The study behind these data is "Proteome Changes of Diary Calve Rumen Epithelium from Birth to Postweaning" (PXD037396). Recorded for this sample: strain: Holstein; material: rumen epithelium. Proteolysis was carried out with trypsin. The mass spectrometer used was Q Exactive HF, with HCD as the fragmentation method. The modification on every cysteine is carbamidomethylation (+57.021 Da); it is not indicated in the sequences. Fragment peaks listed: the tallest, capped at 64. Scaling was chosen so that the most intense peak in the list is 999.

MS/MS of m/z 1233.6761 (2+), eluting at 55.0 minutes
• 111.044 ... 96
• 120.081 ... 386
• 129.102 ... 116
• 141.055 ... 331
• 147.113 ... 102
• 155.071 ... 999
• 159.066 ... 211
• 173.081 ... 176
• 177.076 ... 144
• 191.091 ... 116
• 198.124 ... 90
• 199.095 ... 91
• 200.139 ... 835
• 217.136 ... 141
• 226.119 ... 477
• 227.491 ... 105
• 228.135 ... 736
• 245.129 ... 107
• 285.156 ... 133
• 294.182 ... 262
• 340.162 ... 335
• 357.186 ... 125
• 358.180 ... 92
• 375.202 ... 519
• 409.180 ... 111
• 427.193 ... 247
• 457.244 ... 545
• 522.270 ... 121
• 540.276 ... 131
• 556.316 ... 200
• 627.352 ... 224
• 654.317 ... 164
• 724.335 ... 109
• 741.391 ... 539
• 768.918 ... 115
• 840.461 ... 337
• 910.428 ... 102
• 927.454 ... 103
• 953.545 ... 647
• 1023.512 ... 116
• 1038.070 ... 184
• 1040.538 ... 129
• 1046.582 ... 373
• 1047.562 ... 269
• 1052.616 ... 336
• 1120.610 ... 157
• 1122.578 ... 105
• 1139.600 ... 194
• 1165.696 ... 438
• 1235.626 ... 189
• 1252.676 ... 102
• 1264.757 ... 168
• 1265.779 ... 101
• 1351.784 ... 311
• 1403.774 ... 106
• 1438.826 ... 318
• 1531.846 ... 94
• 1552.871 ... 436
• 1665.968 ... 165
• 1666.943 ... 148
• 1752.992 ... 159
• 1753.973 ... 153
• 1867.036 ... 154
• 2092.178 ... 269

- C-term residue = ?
  Lysine [K].

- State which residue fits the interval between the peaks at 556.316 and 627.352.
  Delta = 71.036; match: alanine (A) (residue mass 71.037).

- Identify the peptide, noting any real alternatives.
  NLFPQNSLNSSVLVLVNAVYFK (prob. 99%)

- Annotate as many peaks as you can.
  * 147.113 = y1
* 294.182 = y2
* 457.244 = y3
* 556.316 = y4
* 627.352 = y5
* 741.391 = y6
* 840.461 = y7
* 953.545 = y8
* 1052.616 = y9
* 1165.696 = y10
* 1264.757 = y11
* 1351.784 = y12
* 1438.826 = y13
* 1552.871 = y14
* 1665.968 = y15
* 1752.992 = y16
* 1867.036 = y17
* 1046.582 = y19 2+
* 228.135 = b2
* 375.202 = b3
* 129.102 = y1-H2O
* 1038.070 = y19-NH3 2+
* 357.186 = b3-H2O
* 358.180 = b3-NH3
* 200.139 = a2
* 198.124 = int. PQ-CO
* 217.136 = int. FP-CO
* 226.119 = int. PQ
* 245.129 = int. FP
* 285.156 = int. VNA
* 340.162 = int. PQN
* 427.193 = int. PQNS
* 540.276 = int. PQNSL
* 654.317 = int. PQNSLN
* 120.081 = imm F

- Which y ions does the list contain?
  y1, y2, y3, y4, y5, y6, y7, y8, y9, y10, y11, y12, y13, y14, y15, y16, y17 and y19.

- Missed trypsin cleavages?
  Missed cleavages: none.

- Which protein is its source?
  LOC511106 protein (LOC511106, A8E4Q3), residues 161 to 182 (shared; other genes: 1).